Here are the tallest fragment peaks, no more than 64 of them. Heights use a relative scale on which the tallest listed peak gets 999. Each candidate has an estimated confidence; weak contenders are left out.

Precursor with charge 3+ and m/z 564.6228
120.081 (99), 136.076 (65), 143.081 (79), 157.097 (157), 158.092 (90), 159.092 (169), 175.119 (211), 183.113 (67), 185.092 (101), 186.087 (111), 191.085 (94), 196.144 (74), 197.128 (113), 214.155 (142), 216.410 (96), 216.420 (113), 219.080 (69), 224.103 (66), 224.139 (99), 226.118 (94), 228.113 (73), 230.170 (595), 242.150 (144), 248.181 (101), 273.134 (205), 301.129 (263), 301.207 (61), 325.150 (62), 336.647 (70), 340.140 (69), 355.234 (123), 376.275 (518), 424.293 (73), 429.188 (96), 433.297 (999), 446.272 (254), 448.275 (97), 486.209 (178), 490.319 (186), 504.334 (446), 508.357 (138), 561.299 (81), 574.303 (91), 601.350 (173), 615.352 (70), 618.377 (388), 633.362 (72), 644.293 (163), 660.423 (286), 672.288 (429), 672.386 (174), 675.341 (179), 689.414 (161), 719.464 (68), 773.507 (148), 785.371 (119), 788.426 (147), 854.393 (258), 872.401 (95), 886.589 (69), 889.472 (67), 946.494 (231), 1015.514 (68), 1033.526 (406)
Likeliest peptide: HYGAGWLSMANAGK[TMT6plex], 99%
Modified residues: a TMT 6/10/11-plex tag on K14
Elemental formula: C73[13C]4H115N20[15N]O20S
Monoisotopic mass: 1690.8453 Da
Backbone bonds with an ion: 11 of 13
Protein match: Peptidyl-prolyl cis-trans isomerase (PPIB, A0A0H4Q136)
Neutral mass: 1690.847 Da
Stretches of unproven order: H1-Y2, G3-A4
Peak annotations: 376.275 -> y1; 433.297 -> y2; 504.334 -> y3; 618.377 -> y4; 689.414 -> y5; 301.129 -> b2; 429.188 -> b4; 486.209 -> b5; 672.288 -> b6; 336.647 -> b6²⁺; 785.371 -> b7; 872.401 -> b8; 601.350 -> y4-NH3; 672.386 -> y5-NH3; 889.472 -> y7-H2O; 340.140 -> b3-H2O; 854.393 -> b8-H2O; 273.134 -> a2; 644.293 -> a6; 158.092 -> internal-AN-CO; 186.087 -> internal-AN; 191.085 -> internal-SM-CO; 219.080 -> internal-SM; 136.076 -> immonium Y; 159.092 -> immonium W; 230.170 -> intact tag

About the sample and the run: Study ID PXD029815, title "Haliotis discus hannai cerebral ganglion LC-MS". The material is from Haliotis discus hannai. Ganglia lysed in urea/SDS buffer, trypsin digested, desalted, TMT 10-plex labelled, high-pH C18 fractionated into 10 fractions; EASY-nLC 1200 with Q Exactive HF-X, positive DDA, top-40 HCD. Sample details: run type: fraction series; material: cerebral ganglion; time of day: 00:00 (group D) and 12:00 (group L) mixed in TMT set. The sample was digested using trypsin. The fragmentation method was HCD.